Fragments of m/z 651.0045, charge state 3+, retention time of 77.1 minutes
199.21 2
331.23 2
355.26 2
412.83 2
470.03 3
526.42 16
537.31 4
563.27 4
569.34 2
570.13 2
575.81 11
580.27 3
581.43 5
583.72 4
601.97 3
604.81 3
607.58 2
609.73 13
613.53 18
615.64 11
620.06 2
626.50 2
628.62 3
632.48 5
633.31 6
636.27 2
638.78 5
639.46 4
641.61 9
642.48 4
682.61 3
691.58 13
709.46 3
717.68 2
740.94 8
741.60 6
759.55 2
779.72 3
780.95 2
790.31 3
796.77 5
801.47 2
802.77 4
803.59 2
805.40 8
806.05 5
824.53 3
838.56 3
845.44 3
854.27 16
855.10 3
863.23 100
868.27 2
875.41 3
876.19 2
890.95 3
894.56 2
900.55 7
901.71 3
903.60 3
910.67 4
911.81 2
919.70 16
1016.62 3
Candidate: ILDEVSKDLNDKYSPSK - 99%
Mods: none | Elemental formula: C85H139N21O31 | Theoretical neutral mass: 1949.9946 Da | Precursor mass error: -1.5 ppm | Bond coverage: 10 of 16 | Source protein: Capsular polysaccharide type 5 biosynthesis protein cap5A (cap5A, P95695) | Taxon: Staphylococcus aureus | Observed mass: 1949.992 Da | Residues whose order the peaks leave open: S6-D8, L9-N10, Y13-S14, P15-K17
Annotation:
199.21	a2
331.23	y3
526.42	y9++
563.27	y5-H2O
575.81	y15+++
581.43	y5
613.53	y16+++ or b11-NH3++
691.58	y12++
709.46	y6
740.94	y13++
805.40	y14++
824.53	y7
854.27	y15-H2O++ or y15-NH3++
863.23	y15++
900.55	b8
901.71	b8 13C
919.70	y16++

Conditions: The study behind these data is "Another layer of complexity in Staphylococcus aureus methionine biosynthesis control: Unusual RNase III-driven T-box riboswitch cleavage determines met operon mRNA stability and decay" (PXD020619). The sample analysed here came from Staphylococcus aureus subsp. aureus str. Newman. Proteolysis was carried out with trypsin. Fragmented by CID. Fragment m/z values are accurate only to about 0.5.